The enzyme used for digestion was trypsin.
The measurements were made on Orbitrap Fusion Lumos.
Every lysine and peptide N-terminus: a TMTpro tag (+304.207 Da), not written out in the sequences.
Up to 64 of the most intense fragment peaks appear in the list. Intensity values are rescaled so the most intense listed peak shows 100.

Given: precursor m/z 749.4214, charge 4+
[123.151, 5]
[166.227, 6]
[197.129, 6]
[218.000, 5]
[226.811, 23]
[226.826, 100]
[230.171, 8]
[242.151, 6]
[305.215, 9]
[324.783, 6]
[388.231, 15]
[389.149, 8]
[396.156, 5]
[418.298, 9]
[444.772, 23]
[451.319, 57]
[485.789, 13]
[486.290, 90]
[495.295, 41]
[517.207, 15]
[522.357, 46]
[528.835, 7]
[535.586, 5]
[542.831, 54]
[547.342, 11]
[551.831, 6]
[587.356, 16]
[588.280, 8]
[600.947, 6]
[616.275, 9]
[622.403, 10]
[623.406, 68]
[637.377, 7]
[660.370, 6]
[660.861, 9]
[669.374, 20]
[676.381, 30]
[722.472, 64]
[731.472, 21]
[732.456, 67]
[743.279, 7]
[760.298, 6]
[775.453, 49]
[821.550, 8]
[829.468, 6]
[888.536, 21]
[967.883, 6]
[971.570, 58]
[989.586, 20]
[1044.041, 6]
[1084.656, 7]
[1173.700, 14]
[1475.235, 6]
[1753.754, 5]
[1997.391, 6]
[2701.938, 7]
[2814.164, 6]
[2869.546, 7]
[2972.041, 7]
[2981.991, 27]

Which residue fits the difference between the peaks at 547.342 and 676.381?
Between the peaks lies a gap of 129.039, matching glutamate (E), for which the residue mass is 129.043.

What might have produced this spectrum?
IEEVLTLALQNEPSGM[Oxidation]QVVTAK
P(correct): 99%

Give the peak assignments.
242.151 -> int(LQ), 305.215 -> intact tag, 389.149 -> int(PSGM[Oxidation]), 418.298 -> b1, 451.319 -> y1, 517.207 -> int(PSGM[Oxidation]Q), 522.357 -> y2, 547.342 -> b2, 616.275 -> int(PSGM[Oxidation]QV), 623.406 -> y3, 637.377 -> y10-64^2+, 660.370 -> y10-18^2+, 660.861 -> y10-17^2+, 669.374 -> y10^2+, 676.381 -> b3, 722.472 -> y4, 775.453 -> b4, 821.550 -> y5, 888.536 -> b5, 971.570 -> b6-18, 989.586 -> b6, 1084.656 -> b7-18, 1173.700 -> b8

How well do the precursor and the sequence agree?
Theoretical m/z = 749.4224, thus error = -1.3 ppm.